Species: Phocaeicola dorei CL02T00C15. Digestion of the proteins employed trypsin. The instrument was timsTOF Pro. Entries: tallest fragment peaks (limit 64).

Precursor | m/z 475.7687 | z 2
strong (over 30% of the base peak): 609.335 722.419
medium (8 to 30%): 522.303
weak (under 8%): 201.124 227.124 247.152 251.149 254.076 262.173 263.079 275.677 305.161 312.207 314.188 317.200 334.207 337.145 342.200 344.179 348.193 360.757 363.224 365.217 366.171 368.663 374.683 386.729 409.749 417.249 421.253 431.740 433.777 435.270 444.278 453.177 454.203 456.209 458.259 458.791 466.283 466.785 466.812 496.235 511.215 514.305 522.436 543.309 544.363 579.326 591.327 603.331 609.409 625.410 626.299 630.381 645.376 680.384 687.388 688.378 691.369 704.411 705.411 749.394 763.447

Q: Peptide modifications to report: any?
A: None to report.

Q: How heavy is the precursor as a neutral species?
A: First m/z − 1.00728, then × 2: 949.523 Da.

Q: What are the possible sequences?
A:
- DILSSIFR 0.95

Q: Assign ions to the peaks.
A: a2 201.12, y2-NH3 305.16, b3 342.20, SIF internal 348.19, y3 435.27, y4 522.30, y5-H2O 591.33, y5 609.34, y6-H2O 704.41, y6 722.42